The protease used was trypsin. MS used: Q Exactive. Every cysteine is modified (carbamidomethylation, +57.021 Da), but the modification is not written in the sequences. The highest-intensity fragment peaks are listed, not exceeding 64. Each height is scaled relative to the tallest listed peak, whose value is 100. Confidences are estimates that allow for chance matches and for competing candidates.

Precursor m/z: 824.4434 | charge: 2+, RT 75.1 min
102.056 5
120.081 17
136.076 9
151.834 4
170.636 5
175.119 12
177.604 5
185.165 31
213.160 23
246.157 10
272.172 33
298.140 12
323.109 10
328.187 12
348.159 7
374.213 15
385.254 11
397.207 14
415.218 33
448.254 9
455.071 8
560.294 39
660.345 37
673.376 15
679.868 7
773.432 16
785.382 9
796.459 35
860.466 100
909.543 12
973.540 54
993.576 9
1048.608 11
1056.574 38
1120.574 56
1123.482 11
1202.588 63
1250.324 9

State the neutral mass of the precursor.
Subtract 1.00728 from the m/z and multiply the result by 2: 1646.872 Da.

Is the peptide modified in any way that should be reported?
Yes. Mods: oxidation on M6 and oxidation on M11.

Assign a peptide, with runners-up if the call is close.
VIDSIM(+15.99)LSIQM(+15.99)LPR [almost certain]

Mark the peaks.
y1 at 175.119, a2 at 185.165, b2 at 213.160, y2 at 272.172, b3 at 328.187, int(SIM(+15.99)) at 348.159, int(IM(+15.99)L) at 374.213, y3 at 385.254, b4-H2O at 397.207, b4 at 415.218, y5 at 660.345, y6 at 773.432, y7 at 860.466, y8 at 973.540, y9 at 1120.574